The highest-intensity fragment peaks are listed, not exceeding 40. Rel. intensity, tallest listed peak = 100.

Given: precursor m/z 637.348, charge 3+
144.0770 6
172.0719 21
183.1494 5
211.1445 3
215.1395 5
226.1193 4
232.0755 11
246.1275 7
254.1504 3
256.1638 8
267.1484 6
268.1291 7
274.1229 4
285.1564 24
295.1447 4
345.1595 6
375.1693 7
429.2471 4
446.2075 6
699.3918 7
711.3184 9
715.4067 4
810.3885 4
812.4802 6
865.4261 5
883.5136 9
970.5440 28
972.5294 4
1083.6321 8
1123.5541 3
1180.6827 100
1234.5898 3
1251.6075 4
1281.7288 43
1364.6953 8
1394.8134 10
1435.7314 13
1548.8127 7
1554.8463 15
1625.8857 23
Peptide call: NGLAC[Carbamidomethyl]ITPISALNRPGQK
How sure: confident
Modified residues: carbamidomethylation on C5; Calculated mass: 1909.0204 Da; Intensity explained: 82%; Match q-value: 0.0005; Protein: Succinate dehydrogenase iron-sulfur subunit (sdhB, A0A7H8UKA4); Residues: 71-88
Explained peaks: 144.0770 a(2) | 172.0719 b(2) | 183.1494 int PI-CO | 211.1445 int PI | 215.1395 int IT | 232.0755 int AC[Carbamidomethyl] | 246.1275 int C[Carbamidomethyl]I-CO | 267.1484 b(3)-H2O | 268.1291 b(3)-NH3 | 274.1229 int C[Carbamidomethyl]I | 285.1564 b(3) | 345.1595 int LAC[Carbamidomethyl] | 375.1693 int C[Carbamidomethyl]IT | 429.2471 y(4) | 446.2075 int AC[Carbamidomethyl]IT | 699.3918 y(6) | 810.3885 b(8)-NH3 | 812.4802 y(7) | 883.5136 y(8) | 970.5440 y(9) | 1083.6321 y(10) | 1180.6827 y(11) | 1281.7288 y(12) | 1394.8134 y(13) | 1554.8463 y(14) | 1625.8857 y(15)

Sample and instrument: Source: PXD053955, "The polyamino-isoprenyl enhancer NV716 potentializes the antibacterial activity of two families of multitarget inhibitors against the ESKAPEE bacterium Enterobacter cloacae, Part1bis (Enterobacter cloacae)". Organism: Enterobacter cloacae. Sample conditions: strain: ATCC 23355; material: cell lysate; extract: streptavidin enrichment of click-labelled proteins. The protein sample was treated with trypsin for digestion. The mass spectrometer used for acquisition was Q Exactive Plus. Charge deconvolution was applied to those fragments whose charge was readable.